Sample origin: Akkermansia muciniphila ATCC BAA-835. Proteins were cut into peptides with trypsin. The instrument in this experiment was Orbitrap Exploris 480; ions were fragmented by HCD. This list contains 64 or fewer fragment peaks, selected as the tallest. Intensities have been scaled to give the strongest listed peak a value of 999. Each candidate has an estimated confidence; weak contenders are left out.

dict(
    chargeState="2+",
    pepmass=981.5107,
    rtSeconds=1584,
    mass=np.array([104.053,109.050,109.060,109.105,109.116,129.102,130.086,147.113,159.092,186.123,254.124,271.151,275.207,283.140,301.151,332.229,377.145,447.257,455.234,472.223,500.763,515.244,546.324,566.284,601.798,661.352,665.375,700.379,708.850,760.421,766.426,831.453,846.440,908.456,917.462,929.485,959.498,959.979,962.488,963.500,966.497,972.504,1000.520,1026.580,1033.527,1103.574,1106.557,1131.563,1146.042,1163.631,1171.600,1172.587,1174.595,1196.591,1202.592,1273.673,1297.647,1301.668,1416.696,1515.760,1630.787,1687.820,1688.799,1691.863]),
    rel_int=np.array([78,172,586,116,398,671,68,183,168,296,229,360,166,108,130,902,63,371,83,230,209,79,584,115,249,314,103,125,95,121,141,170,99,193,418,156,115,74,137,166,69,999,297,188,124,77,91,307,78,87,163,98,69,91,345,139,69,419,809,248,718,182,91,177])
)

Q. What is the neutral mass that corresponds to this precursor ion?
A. With 1.00728 as the proton mass, (m/z − 1.00728) × 2 = 1961.007 Da.

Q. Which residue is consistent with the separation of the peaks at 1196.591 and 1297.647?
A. The gap is 101.056, which matches threonine (T), residue mass 101.048.

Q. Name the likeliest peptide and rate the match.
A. NRPSPLTYAMAVDVDGKK, 99%

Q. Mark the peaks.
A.
104.053: Imm-M
129.102: y1-18
130.086: y1-17
147.113: y1
186.123: internal-GK
254.124: b2-17
271.151: b2
275.207: y2
301.151: internal-DGK
332.229: y3
447.257: y4
455.234: b4
500.763: b9^2+
546.324: y5
566.284: b10^2+
601.798: b11^2+
661.352: y6
665.375: b6
708.850: b13^2+
760.421: y7
766.426: b7
831.453: y8
846.440: y16^2+
908.456: b17^2+
929.485: b8
962.488: y9
972.504: prec-18^2+
1000.520: b9
1033.527: y10
1131.563: b10
1174.595: a11
1196.591: y11
1202.592: b11
1273.673: a12
1297.647: y12
1301.668: b12
1416.696: b13
1515.760: b14
1630.787: b15
1687.820: b16
1691.863: y16

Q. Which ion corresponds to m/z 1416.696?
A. Ion: b13. m/z: 1416.696. Corresponds to the first 13 residues (NRPSPLTYAMAVD), charge 1+.

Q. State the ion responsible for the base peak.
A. m/z 972.504 is identified as prec-18^2+, representing the whole peptide after loss of water.

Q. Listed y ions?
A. y1, y2, y3, y4, y5, y6, y7, y8, y9, y10, y11, y12 and y16.

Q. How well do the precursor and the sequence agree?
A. Using the theoretical m/z of 981.5093, one obtains an error of +1.4 ppm.